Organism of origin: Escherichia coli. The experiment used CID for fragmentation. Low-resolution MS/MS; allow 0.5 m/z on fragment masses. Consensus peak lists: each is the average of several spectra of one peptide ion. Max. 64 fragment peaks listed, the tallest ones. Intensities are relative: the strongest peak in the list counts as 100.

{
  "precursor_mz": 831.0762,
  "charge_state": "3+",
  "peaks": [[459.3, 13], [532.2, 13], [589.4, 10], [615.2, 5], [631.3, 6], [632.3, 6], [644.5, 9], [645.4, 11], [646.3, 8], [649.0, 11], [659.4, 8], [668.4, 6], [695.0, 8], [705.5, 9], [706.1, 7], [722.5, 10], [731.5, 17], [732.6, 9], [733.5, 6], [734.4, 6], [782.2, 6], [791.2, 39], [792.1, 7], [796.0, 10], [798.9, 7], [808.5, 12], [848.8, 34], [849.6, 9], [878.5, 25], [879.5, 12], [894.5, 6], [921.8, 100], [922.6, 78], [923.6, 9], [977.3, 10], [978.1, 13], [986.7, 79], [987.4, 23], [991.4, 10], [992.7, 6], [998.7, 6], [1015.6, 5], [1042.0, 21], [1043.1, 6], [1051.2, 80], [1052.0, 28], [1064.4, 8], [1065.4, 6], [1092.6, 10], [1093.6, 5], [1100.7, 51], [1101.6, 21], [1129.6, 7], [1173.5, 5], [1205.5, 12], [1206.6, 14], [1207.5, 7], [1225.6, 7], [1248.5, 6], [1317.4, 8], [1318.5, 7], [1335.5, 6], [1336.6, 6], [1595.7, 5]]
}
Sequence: QYVEEFDGNIASFIFSGKPGTGK (confidence 0.99)
Formula: C114H167N27O36
Cleavages seen: 14 of 22
Order not shown by the fragments: Q1-Y2, G8-N9, S12-F13, G17-K18, P19-K23
Assignments:
- 459.3: y5
- 615.2: y18+++
- 631.3: b5-H2O
- 632.3: b5-NH3
- 644.5: y7
- 649.0: y13++
- 668.4: b12-H2O++
- 705.5: y14++
- 731.5: y8
- 732.6: y8 iso1
- 791.2: y16++
- 848.8: y17++
- 878.5: y9
- 879.5: y9 iso1
- 894.5: b7-NH3
- 921.8: y18++
- 986.7: y19++
- 991.4: y10
- 1042.0: y20-H2O++
- 1051.2: y20++
- 1064.4: b9-H2O
- 1100.7: y21++
- 1225.6: y12
- 1248.5: b11-H2O
- 1595.7: b14-H2O